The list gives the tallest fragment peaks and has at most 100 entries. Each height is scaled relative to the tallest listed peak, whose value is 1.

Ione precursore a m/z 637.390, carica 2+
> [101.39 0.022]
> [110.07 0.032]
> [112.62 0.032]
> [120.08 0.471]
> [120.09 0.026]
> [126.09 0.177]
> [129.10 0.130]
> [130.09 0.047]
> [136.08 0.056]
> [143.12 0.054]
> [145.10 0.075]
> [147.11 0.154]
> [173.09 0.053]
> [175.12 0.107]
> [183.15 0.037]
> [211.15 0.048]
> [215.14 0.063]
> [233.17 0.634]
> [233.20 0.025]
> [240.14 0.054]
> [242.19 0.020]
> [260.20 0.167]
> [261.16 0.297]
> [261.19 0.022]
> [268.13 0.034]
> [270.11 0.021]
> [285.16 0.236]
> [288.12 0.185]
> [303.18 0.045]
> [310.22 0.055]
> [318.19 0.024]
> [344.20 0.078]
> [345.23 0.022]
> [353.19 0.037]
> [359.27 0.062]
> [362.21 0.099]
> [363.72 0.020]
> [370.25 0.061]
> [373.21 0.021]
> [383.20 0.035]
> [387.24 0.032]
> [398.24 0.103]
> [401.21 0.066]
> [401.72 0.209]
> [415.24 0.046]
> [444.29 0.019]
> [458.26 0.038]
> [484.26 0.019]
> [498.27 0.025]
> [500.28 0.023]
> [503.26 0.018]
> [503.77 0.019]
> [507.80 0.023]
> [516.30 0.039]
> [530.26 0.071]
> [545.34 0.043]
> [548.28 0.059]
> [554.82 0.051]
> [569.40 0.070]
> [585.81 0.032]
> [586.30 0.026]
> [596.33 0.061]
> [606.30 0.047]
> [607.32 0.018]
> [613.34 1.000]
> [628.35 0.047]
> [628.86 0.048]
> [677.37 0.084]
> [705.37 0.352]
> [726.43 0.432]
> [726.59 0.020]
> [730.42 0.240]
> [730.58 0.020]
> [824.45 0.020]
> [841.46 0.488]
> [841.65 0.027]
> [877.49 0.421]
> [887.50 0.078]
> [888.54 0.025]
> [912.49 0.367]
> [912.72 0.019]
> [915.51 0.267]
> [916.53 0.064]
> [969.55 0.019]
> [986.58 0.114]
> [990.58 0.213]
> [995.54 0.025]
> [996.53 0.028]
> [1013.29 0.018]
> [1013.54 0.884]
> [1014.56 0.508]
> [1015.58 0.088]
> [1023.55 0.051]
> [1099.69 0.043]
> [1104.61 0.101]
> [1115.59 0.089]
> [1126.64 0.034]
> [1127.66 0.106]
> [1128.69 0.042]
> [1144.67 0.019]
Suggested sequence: RSSAFGVPIVLK - high, 98%
PTMs: none | Elemental formula: C59H100N16O15 | Monoisotopic mass: 1272.7554 Da | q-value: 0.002 | Protein: Walker type ATPase (MMP0593, Q6LZN1) | Taxon: Methanococcus maripaludis | Neutral mass: 1272.765 Da | Order taken from the database: R1-G6
Matched peaks: 147.11 = y1, 260.20 = y2, 359.27 = y3, 569.40 = y5, 606.30 = b6, 705.37 = b7, 353.19 = b7^2, 401.72 = b8^2, 915.51 = b9, 458.26 = b9^2, 507.80 = b10^2, 1127.66 = b11, 129.10 = y1-H2O, 130.09 = y1-NH3, 242.19 = y2-H2O, 303.18 = a3, 677.37 = a7, 310.22 = VPI internal, 120.08 = imm F

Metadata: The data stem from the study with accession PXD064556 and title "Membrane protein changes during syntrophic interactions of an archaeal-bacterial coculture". Species listed for the study: Nitratidesulfovibrio vulgaris str. Hildenborough and Methanococcus maripaludis S2. Recorded for this sample: material: whole cells; medium: CCMA medium, anaerobic, 37 °C; time: stationary phase. Enzyme: trypsin. These are HCD spectra acquired on Orbitrap Exploris 480.